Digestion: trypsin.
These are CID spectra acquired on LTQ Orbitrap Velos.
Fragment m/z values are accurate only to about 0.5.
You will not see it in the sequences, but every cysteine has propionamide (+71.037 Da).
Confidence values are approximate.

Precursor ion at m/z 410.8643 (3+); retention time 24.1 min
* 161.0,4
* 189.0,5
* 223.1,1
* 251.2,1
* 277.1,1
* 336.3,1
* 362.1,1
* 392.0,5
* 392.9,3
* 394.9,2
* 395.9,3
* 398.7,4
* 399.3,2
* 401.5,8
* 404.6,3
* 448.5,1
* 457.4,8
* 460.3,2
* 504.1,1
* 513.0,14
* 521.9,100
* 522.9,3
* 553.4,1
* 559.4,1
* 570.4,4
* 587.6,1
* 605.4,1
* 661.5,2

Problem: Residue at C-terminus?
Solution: Lysine, symbol K.

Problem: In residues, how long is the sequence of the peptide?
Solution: 11 residues long.

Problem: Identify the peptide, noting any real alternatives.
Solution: GMEELTQASHK
Estimated probability: 99%
Runners-up: -

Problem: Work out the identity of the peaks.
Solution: 570.4 [y(5)+], 457.4 [y(8)++], 521.9 [y(9)++], 189.0 [b(2)+], 513.0 [y(9)-H2O++], 161.0 [a(2)+]

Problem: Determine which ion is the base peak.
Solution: The annotation at m/z 521.9 is y(9)++, which stands for the last 9 residues (EELTQASHK), charge 2+.

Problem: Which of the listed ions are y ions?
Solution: y5, y8 and y9.